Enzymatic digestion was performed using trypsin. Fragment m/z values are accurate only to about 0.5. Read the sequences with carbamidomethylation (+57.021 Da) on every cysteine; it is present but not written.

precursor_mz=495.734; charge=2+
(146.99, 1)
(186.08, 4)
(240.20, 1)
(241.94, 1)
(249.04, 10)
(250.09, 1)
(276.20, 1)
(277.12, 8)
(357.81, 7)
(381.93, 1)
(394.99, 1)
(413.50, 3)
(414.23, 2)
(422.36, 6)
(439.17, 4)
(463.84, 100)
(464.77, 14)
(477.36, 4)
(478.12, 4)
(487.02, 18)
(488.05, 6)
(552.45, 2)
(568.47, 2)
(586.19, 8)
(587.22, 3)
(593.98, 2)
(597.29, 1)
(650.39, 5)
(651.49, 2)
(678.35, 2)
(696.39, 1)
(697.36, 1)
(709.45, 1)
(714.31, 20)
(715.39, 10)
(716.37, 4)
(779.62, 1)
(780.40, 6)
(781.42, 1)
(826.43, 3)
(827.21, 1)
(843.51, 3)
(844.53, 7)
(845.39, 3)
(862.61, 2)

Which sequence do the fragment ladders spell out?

Precursor: m/z 495.734; charge: 2+; neutral mass: 989.453 Da.

Reading from the C-terminal end, the y series starts at water plus a proton (19.018):
y? 439.17: +420.15 = an open gap
y? 586.19: +147.02 = a gap consistent with F, or M(+15.99)
y? 714.31: +128.12 = K/Q
y? 843.51: +129.20 = E
End of the y ladder to MH+: 146.95 = F

b-ion ladder, read starting at the N-terminus, from a single proton (1.007):
b2 277.12: +276.11 = a mass that would fit E + F, or E + M(+15.99), or L/I + Y
b? 844.53: +567.41 = an open gap
(MH+ - H2O) less the final b ion: 127.92 = K/Q

From b 844.53, y 439.17 and the neutral mass: 292.23 = a mass that would fit E + Y

Partial sequence: FE(K/Q)[gap 147.02][gap 292.23](K/Q).

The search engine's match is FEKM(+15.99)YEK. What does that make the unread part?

M(+15.99) accounts for the 147.02 gap (calc. 147.035).
YE accounts for the 292.23 gap (calc. 292.106).
The peptide's calculated mass is 989.453 Da.

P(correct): 99%
What each peak is:
714.31	y5+
487.02	p-H2O++
249.04	a2+
277.12	b2+
586.19	y4+
357.81	y5++
844.53	b6+
439.17	y3+
587.22	y4+ iso1
843.51	y6+
845.39	b6+ iso1